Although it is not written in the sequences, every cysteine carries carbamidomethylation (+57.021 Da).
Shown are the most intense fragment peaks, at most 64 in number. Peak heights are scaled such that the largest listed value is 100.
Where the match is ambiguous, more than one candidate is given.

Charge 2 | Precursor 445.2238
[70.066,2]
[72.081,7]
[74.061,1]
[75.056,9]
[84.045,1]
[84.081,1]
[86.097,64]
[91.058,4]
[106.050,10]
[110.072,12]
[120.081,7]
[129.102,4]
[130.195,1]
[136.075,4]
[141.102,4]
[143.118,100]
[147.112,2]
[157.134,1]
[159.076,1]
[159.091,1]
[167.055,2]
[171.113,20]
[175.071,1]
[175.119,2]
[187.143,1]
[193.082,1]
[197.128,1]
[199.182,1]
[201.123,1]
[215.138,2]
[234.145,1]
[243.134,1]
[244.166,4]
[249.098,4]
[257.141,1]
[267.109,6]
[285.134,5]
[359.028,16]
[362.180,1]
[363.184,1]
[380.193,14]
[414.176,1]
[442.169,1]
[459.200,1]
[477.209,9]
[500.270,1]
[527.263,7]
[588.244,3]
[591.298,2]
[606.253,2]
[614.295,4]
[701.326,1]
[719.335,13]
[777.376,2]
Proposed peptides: {"GILEHFSS": 0.99}
Chemical formula: C40H60N10O13
Calculated monoisotopic mass: 888.4341 Da
Precursor mass error: -1.2 ppm
Matched intensity: 78%
Observed mass: 888.433 Da
Ions assigned: a2 143.118, immonium L/I 86.097, b2 171.113, int. LEH 380.193, y6 719.335, immonium H 110.072, y1 106.050, y4 477.209, immonium F 120.081, int. LEHF 527.263, int. EH 267.109, int. HF 285.134, int. EH-H2O 249.098, y5-H2O 588.244, int. LE-CO 215.138, y5 606.253, immonium E-H2O 84.045, y4-H2O 459.200, int. EHF 414.176, int. HF-CO 257.141, y2-H2O 175.071, y6-H2O 701.326, int. LEH-H2O 362.180, int. LE 243.134, y2 193.082

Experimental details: The proteins were cleaved with trypsin. Instrument of acquisition: Q Exactive.